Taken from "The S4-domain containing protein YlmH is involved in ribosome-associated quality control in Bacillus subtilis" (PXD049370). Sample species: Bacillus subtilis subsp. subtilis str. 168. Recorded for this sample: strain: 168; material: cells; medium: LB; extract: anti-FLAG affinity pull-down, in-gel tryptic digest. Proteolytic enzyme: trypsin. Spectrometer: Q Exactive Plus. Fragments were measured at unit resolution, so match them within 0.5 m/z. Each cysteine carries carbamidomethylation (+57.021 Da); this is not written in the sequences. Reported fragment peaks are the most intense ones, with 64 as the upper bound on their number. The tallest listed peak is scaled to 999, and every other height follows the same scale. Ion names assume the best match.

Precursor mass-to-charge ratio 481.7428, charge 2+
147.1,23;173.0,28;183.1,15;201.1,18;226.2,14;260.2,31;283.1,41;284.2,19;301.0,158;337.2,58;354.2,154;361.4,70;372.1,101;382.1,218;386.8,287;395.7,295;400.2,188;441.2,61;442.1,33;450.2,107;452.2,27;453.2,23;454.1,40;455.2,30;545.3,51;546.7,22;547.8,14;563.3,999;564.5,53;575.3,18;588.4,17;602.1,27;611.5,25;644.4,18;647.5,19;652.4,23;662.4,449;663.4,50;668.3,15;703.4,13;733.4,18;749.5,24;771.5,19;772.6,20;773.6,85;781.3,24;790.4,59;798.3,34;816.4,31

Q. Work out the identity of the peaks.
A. {"y_1": 147.1, "y_2": 260.2, "y_3": 361.4, "y_5": 563.3, "y_6": 662.4, "y_7": 790.4, "y_7^2": 395.7, "b_2": 173.0, "b_3": 301.0, "b_4": 400.2, "b_8": 816.4, "y_5-H2O": 545.3, "y_7-H2O^2": 386.8, "b_3-H2O": 283.1, "b_4-H2O": 382.1, "b_8-H2O": 798.3, "y_5 isotope": 564.5, "y_6 isotope": 663.4}

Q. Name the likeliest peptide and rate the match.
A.
#1 GDQVSDTLK [99%]

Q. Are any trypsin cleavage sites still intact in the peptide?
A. Missed sites: 0.